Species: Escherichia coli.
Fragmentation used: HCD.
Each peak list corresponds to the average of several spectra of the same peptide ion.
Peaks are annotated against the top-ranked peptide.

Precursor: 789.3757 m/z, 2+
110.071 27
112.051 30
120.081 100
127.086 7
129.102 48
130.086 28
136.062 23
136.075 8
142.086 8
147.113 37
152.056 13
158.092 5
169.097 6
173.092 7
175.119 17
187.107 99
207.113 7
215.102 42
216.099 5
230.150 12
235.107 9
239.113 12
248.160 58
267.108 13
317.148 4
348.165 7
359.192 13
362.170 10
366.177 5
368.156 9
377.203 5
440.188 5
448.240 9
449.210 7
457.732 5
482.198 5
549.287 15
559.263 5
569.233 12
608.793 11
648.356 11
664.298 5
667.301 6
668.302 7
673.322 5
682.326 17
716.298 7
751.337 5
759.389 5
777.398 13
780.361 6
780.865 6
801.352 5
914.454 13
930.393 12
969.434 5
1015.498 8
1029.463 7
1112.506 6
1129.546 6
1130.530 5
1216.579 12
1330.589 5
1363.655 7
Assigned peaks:
| m/z | ion |
|---|---|
| 120.081 | Imm-F |
| 187.107 | a2 |
| 248.160 | y2 |
| 129.102 | y1-18 |
| 215.102 | b2 |
| 147.113 | y1 |
| 130.086 | y1-17 |
| 110.071 | Imm-H |
| 682.326 | y12(2+) |
| 549.287 | y5 |
| 359.192 | y3-18 |
| 914.454 | y8 |
| 777.398 | y7 |
| 267.108 | internal HE |
| 930.393 | b8 |
| 230.150 | y2-18 |
| 1216.579 | y11 |
| 239.113 | internal TH |
| 648.356 | y6 |
| 608.793 | y11(2+) |
| 362.170 | b3 |
| 235.107 | internal FS |
| 448.240 | y4 |
| 368.156 | internal THE |
| 1015.498 | y9 |
| 1029.463 | b9 |
| 173.092 | internal TA |
| 207.113 | internal FS-28 |
| 1363.655 | y12 |
| 348.165 | internal HEV-18 |
| 1129.546 | y10 |
| 780.865 | precursor-17(2+) |
| 1112.506 | b10-18 |
| 377.203 | y3 |
| 216.099 | internal NT |
| 1330.589 | b12 |
| 440.188 | internal SNTH |
| 366.177 | internal HEV |
| 673.322 | y12-18(2+) |
| 801.352 | b7 |
| 482.198 | internal NTHE |
| 759.389 | y7-18 |
| 457.732 | y8(2+) |
| 664.298 | b6 |
Peptide: DVFSNTHEVTAETK
Estimated confidence: very strong
Lower-ranked matches: nothing close
Mods: none; Molecular formula: C67H104N18O26; Theoretical neutral mass: 1576.7369 Da; Bond coverage: 12 of 13